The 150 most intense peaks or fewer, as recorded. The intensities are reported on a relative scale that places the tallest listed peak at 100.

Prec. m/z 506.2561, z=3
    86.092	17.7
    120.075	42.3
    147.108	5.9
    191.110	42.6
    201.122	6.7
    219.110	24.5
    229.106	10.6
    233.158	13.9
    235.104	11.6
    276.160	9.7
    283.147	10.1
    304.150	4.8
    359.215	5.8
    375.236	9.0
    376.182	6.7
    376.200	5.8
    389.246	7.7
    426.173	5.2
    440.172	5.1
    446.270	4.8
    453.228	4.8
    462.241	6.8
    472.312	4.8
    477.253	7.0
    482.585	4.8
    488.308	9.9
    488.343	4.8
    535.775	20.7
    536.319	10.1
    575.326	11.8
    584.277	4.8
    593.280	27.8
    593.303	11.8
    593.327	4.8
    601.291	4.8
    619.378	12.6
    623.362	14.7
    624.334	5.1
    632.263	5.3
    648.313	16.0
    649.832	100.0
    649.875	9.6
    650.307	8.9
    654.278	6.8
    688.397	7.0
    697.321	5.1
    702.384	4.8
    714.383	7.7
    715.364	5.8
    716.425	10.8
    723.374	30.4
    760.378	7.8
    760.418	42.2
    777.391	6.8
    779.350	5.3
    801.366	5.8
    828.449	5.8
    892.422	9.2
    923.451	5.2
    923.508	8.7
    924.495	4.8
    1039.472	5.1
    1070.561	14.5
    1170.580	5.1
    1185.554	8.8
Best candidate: AFLDFYHSFLEK
How sure: high
Mods: none | Precursor mass error: +4.4 ppm | Intensity explained: 42% | Backbone bonds with an ion: 9 of 11 | Source protein: Rho guanine nucleotide exchange factor 1 (ARHGEF1, Q92888) | Residues: 95-106 | Protein's organism: Homo sapiens | Measured neutral mass: 1515.746 Da
Peak identities: 276.160 -> y2; 389.246 -> y3; 536.319 -> y4; 760.418 -> y6; 923.451 -> y7; 462.241 -> y7(2+); 1070.561 -> y8; 535.775 -> y8(2+); 1185.554 -> y9; 593.280 -> y9(2+); 649.832 -> y10(2+); 723.374 -> y11(2+); 219.110 -> b2; 453.228 -> y7-18(2+); 584.277 -> y9-18(2+); 426.173 -> int DFY

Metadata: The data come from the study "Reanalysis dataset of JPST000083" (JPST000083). Sample organism: Homo sapiens. The sample: strain: 414C2 induced pluripotent stem cell line; material: cells. Enzyme: trypsin. Recorded on TripleTOF 5600.